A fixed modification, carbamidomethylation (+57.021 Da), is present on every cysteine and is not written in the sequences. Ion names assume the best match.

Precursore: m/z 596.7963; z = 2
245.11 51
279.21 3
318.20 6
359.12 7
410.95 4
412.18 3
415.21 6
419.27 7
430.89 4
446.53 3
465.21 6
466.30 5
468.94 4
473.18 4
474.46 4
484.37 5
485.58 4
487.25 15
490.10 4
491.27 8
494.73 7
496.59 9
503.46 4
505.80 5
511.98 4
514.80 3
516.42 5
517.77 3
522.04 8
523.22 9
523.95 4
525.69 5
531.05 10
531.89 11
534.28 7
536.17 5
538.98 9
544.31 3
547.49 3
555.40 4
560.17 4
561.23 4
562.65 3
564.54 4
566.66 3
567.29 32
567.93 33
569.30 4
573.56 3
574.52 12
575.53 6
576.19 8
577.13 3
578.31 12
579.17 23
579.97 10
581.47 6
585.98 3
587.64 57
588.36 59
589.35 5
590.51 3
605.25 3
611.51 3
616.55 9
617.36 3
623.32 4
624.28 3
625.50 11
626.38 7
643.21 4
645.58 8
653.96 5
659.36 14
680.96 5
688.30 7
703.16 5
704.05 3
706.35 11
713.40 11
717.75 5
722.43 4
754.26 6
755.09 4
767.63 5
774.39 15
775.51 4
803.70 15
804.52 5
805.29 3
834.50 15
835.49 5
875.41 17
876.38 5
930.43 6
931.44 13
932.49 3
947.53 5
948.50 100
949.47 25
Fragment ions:
y2	245.11
y3	359.12
y4	487.25
y5	588.36
y6	659.36
y7	774.39
y8	875.41
b3	318.20
b4	419.27
b5	534.28
b6	605.25
b7	706.35
b8	834.50
b9	948.50
b7-H2O	688.30
b9-NH3	931.44
prec-H2O++	587.64
y5 M+1	589.35
y7 M+1	775.51
b8 M+1	835.49
y8 M+1	876.38
b9-NH3 M+1	932.49
b9 M+1	949.47
What it could be: {"GFLTDATKNPE": "confident"}
Modifications: none; Elemental formula: C52H81N13O19; Theoretical neutral mass: 1191.5772 Da; Error: +0.7 ppm; Share of listed intensity explained: 48%; Cleavages seen: 7 of 10; Protein: FRAS1-related extracellular matrix protein 2 (FREM2, Q5SZK8); Location: 2594-2604; Organism: Homo sapiens; Specificity: one end was not made by the enzyme

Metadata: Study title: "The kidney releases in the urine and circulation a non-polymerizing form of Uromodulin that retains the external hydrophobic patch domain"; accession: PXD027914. The sample was sourced from Homo sapiens. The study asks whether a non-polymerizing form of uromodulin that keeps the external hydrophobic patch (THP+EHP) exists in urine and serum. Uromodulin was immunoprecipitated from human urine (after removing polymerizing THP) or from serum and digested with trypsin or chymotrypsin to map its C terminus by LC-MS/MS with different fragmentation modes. Sample details: method: Orbitrap Fusion Lumos, chymotrypsin digest, CID. Cleavage enzyme: chymotrypsin. Ion dissociation was performed by CID. Fragment masses are of low resolution, good to about 0.5 m/z.